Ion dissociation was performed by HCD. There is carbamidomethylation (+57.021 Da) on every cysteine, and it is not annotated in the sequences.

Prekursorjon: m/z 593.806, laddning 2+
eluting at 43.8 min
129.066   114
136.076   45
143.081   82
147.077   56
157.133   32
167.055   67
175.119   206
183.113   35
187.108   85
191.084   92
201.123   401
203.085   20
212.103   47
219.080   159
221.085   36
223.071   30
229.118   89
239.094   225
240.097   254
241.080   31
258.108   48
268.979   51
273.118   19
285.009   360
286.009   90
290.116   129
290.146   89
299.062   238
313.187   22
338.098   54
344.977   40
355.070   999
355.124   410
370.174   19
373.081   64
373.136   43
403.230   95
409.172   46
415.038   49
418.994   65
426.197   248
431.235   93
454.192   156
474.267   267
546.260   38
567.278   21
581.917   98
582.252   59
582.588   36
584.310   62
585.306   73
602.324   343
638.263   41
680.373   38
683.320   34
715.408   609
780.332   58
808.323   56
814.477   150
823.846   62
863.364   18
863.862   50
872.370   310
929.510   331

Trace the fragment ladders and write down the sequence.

Precursor (2+) at m/z 593.806: neutral mass 1185.597 Da.

For the y series, read from the C-terminus and start from water plus a proton (19.018):
y1 175.119: +156.101 = R
y2 290.146: +115.027 = D
y3 403.230: +113.084 = L/I
y4 474.267: +71.037 = A
y5 602.324: +128.057 = Q
y6 715.408: +113.084 = L/I
y7 814.477: +99.069 = V
y8 929.510: +115.033 = D
From: last y ion; to: whole peptide (MH+); difference: 257.09 = perhaps C(+57.02) + P, or E + Q (order unknown)

b series, N-terminal residue first, counted from a proton (1.007):
b2 258.108: +257.101 = perhaps A + W, or C(+57.02) + P, or E + Q (order unknown)
b3 373.136: +115.028 = D

Sequence with mass gaps: <257.101>DVLQALDR. L = Leu or Ile.

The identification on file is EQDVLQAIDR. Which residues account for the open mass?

EQ accounts for the 257.101 gap (calc. 257.101).
Whole peptide: calculated 1185.599 Da, measured 1185.597.

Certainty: confident, 99%
Peak labels: 175.119: y(1); 290.146: y(2); 403.230: y(3); 474.267: y(4); 602.324: y(5); 715.408: y(6); 814.477: y(7); 929.510: y(8); 258.108: b(2); 373.136: b(3); 273.118: y(2)-NH3; 584.310: y(5)-H2O; 240.097: b(2)-H2O; 241.080: b(2)-NH3; 355.124: b(3)-H2O; 454.192: b(4)-H2O; 567.278: b(5)-H2O; 313.187: int. LQA